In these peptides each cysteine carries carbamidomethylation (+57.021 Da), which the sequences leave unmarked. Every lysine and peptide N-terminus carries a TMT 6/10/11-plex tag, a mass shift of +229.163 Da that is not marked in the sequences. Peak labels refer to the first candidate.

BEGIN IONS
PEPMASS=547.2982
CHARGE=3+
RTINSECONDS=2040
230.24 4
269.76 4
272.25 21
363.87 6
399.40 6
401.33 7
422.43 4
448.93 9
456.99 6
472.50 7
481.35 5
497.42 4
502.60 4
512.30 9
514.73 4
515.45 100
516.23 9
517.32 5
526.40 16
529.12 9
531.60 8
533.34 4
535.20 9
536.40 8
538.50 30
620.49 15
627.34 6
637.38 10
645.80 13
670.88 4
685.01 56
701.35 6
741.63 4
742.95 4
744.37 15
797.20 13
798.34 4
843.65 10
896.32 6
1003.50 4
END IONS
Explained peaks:
272.25  y2 +PR
401.33  y3 +E
538.50  y4 +H
269.76  y4^2
637.38  y5 +V
797.20  y6 +C
399.40  y6^2
896.32  y7 +V
448.93  y7^2
744.37  b5
843.65  b6 +V
1003.50  b7 +C
502.60  b7^2
620.49  b9^2 +VH
685.01  b10^2 +E
526.40  b3-18
627.34  b4-18
798.34  y6 M+1
Ranked matches:
1. QVSTVVCVHEPR (confidence 99%)
Matched intensity: 50%
Species: Homo sapiens
Residues the ladder does not order: Q1-V5, P11-R12

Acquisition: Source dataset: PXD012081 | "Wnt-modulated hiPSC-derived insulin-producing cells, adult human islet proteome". Sample organism: Homo sapiens. Experimental condition: run type: fraction series; material: hiPSC-derived pancreatic endocrine cells and adult pancreatic islets (mixed in TMT pool); extract: basic pH reversed-phase peptide fraction. The sample was digested using trypsin. Acquisition: CID on Orbitrap Fusion. The fragment scans are low resolution (about ±0.5 m/z).